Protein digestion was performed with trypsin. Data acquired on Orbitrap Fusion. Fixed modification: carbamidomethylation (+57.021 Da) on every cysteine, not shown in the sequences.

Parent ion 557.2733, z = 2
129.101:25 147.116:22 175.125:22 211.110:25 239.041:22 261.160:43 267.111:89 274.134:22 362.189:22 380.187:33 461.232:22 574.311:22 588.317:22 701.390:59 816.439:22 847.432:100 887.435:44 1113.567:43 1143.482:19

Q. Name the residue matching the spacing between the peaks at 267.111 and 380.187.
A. Between the peaks lies a gap of 113.076, matching leucine or isoleucine (L/I), for which the residue mass is 113.084.

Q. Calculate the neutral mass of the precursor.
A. Result 1112.532 Da; calc: (m/z − 1.00728) × 2.

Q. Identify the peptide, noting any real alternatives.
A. EHLCLAENK, firm

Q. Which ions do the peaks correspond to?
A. {"129.101": "y1-18", "261.160": "y2", "267.111": "b2", "362.189": "b3-18", "380.187": "b3", "461.232": "y4", "574.311": "y5", "847.432": "y7"}

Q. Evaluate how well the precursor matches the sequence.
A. The theoretical value, m/z 557.2715, yields a relative error of +3.2 ppm.

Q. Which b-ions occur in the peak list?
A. b2 and b3.

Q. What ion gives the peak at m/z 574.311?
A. The signal at m/z 574.311 is annotated y5: the last 5 residues (LAENK), charge 1+.